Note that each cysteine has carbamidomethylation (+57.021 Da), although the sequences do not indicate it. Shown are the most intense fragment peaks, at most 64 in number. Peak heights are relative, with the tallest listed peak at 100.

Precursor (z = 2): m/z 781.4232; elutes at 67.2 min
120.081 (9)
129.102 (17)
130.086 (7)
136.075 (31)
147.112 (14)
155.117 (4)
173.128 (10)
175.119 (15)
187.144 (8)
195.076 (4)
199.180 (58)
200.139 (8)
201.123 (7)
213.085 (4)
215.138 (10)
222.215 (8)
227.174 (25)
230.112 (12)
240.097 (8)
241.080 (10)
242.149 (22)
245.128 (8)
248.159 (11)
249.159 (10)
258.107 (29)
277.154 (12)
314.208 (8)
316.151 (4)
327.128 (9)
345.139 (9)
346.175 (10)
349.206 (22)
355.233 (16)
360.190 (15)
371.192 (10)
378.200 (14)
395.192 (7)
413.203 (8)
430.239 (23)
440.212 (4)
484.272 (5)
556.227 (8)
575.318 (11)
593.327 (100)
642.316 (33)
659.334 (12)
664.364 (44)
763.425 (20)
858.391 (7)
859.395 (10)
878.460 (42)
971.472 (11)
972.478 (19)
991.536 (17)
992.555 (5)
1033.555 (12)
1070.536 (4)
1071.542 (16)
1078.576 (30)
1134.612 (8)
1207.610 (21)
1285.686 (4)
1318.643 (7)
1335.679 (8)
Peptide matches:
1) ILQESIDVAPFTTK [0.99]
Mods: none
Formula: C71H116N16O23
Mass error: -5.2 ppm
Explained intensity: 65%
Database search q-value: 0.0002
Taxon: Mus musculus
Order not shown by the fragments: P10-F11
Peaks accounted for:
147.112  y1
248.159  y2
349.206  y3
593.327  y5
664.364  y6
763.425  y7
878.460  y8
991.536  y9
1078.576  y10
1207.610  y11
1335.679  y12
227.174  b2
355.233  b3
484.272  b4
129.102  y1-18
130.086  y1-17
575.318  y5-18
1318.643  y12-17
659.334  y12-18(2+)
199.180  a2
173.128  internal SI-28
201.123  internal SI
230.112  internal QE-28
240.097  internal QE-18
242.149  internal LQ
245.128  internal PF
258.107  internal QE
316.151  internal SID
327.128  internal QES-18
345.139  internal QES
346.175  internal PFT
371.192  internal LQE
120.081  imm(F)

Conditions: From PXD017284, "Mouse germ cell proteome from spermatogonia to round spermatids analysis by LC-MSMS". Material from Mus musculus was analysed. The sample: material: male germ cells; fraction: fraction 3. Digested with trypsin. The fragmentation method was HCD, and the measurements were made on Q Exactive HF.